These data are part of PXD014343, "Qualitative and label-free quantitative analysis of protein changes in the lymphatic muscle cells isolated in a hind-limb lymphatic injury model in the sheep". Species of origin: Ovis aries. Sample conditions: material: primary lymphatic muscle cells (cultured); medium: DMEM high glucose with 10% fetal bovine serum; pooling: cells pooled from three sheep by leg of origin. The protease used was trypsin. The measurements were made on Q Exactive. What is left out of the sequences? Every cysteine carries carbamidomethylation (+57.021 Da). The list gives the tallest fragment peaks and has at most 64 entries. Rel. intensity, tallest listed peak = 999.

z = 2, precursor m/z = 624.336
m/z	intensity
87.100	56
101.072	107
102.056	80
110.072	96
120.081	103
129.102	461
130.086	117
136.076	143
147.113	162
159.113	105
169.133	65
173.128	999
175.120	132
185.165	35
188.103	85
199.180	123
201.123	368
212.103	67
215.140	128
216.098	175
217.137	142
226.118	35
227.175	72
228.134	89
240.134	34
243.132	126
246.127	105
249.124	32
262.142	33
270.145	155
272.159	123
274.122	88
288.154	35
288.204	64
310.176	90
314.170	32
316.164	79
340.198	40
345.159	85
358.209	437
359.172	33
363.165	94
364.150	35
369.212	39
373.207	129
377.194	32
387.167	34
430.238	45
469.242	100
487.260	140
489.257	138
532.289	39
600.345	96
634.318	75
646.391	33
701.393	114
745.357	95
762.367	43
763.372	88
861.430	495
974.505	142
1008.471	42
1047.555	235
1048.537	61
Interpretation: TVSVVQFEPNK, almost certain, 99%
Modified residues: none; Calculated monoisotopic mass: 1246.6558 Da; Share of listed intensity explained: 56%; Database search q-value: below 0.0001; Order not shown by the fragments: T1-V2, P9-N10
Marked peaks: 101.072 is imm. Q, 102.056 is imm. E, 120.081 is imm. F, 129.102 is y1-H2O, 130.086 is y1-NH3, 147.113 is y1, 173.128 is a2, 201.123 is b2, 212.103 is int(PN), 228.134 is int(VQ), 270.145 is b3-H2O, 288.154 is b3, 340.198 is y3-H2O, 358.209 is y3, 369.212 is b4-H2O, 469.242 is y4-H2O, 487.260 is y4, 634.318 is y5, 745.357 is y6-NH3, 762.367 is y6, 861.430 is y7, 1047.555 is y9